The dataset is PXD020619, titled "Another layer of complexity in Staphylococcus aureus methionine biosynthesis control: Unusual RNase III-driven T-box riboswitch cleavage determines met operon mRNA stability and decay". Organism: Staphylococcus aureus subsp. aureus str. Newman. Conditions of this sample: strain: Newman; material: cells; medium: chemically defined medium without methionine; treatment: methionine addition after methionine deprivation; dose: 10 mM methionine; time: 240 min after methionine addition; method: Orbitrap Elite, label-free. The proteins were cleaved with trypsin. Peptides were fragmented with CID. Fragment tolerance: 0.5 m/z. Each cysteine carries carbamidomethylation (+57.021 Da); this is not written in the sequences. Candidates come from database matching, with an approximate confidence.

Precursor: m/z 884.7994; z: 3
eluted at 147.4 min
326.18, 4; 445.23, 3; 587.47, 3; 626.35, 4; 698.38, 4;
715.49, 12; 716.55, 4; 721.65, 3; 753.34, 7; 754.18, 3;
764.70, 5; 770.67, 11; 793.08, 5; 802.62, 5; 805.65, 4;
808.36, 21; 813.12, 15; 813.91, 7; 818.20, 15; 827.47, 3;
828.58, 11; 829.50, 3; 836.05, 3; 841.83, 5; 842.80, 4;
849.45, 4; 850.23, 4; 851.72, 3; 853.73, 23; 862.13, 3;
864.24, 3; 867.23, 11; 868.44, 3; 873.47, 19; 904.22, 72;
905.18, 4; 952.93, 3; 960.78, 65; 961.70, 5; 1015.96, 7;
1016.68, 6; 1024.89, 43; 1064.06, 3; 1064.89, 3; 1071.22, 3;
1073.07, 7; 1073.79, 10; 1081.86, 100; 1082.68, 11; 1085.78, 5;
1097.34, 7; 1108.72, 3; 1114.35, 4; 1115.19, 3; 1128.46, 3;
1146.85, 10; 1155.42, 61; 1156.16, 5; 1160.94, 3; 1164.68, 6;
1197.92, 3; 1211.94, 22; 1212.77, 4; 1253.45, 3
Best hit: ETLFNQITAEEFDLISGLGKGEIK - 99%
Modified residues: none
Formula: C119H190N28O40
Calculated monoisotopic mass: 2651.3694 Da
Precursor error: +2.6 ppm
Bond coverage: 8 of 23
Protein match: Uncharacterized protein (NWMN_2045, A0A0H3K9S4)
Organism: Staphylococcus aureus
Neutral mass: 2651.376 Da
Fragment annotation:
326.18, 4 "b3-H2O"; 445.23, 3 "unassigned"; 587.47, 3 "unassigned"; 626.35, 4 "unassigned"; 698.38, 4 "unassigned";
715.49, 12 "b6-H2O or y20-H2O³⁺"; 716.55, 4 "unassigned"; 721.65, 3 "unassigned"; 753.34, 7 "unassigned"; 754.18, 3 "unassigned";
764.70, 5 "unassigned"; 770.67, 11 "y21³⁺"; 793.08, 5 "unassigned"; 802.62, 5 "unassigned"; 805.65, 4 "unassigned";
808.36, 21 "y22³⁺"; 813.12, 15 "unassigned"; 813.91, 7 "unassigned"; 818.20, 15 "y15²⁺"; 827.47, 3 "unassigned";
828.58, 11 "b7-H2O"; 829.50, 3 "unassigned"; 836.05, 3 "unassigned"; 841.83, 5 "unassigned"; 842.80, 4 "unassigned";
849.45, 4 "unassigned"; 850.23, 4 "unassigned"; 851.72, 3 "unassigned"; 853.73, 23 "y16²⁺"; 862.13, 3 "unassigned";
864.24, 3 "unassigned"; 867.23, 11 "unassigned"; 868.44, 3 "unassigned"; 873.47, 19 "unassigned"; 904.22, 72 "y17²⁺";
905.18, 4 "unassigned"; 952.93, 3 "unassigned"; 960.78, 65 "y18²⁺"; 961.70, 5 "unassigned"; 1015.96, 7 "unassigned";
1016.68, 6 "unassigned"; 1024.89, 43 "y19²⁺"; 1064.06, 3 "unassigned"; 1064.89, 3 "unassigned"; 1071.22, 3 "unassigned";
1073.07, 7 "unassigned"; 1073.79, 10 "unassigned"; 1081.86, 100 "y20²⁺"; 1082.68, 11 "unassigned"; 1085.78, 5 "unassigned";
1097.34, 7 "unassigned"; 1108.72, 3 "unassigned"; 1114.35, 4 "unassigned"; 1115.19, 3 "unassigned"; 1128.46, 3 "unassigned";
1146.85, 10 "unassigned"; 1155.42, 61 "y21²⁺"; 1156.16, 5 "unassigned"; 1160.94, 3 "unassigned"; 1164.68, 6 "unassigned";
1197.92, 3 "unassigned"; 1211.94, 22 "y22²⁺"; 1212.77, 4 "unassigned"; 1253.45, 3 "unassigned"